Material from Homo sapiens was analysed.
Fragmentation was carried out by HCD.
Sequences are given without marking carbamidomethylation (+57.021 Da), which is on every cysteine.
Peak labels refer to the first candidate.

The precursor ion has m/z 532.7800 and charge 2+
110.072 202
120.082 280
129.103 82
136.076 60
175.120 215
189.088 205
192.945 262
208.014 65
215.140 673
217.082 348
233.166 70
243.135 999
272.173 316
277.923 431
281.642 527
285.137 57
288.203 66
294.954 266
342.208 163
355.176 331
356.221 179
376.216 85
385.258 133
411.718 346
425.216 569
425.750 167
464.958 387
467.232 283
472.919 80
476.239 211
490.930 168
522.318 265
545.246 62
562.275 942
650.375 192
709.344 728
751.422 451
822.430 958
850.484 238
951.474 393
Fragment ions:
175.120: y1 +R
425.216: y3 +SY
562.275: y4 +H
281.642: y4 2+
709.344: y5 +F
355.176: y5 2+
822.430: y6 +L
411.718: y6 2+
951.474: y7 +E
476.239: y7 2+
243.135: b2 +IE
356.221: b3 +L
545.246: y4-NH3
467.232: y7-H2O 2+
215.140: a2
285.137: internal-FH
110.072: H immonium
120.082: F immonium
136.076: Y immonium
Top hit: IELFHSYR (very strong, 99%)
Mods: none; Elemental formula: C50H73N13O13; Error: +0.3 ppm; Matched intensity: 64%; Bond coverage: 6 of 7; Protein's organism: Homo sapiens; Neutral mass: 1063.545 Da; Stretches of unproven order: S6-Y7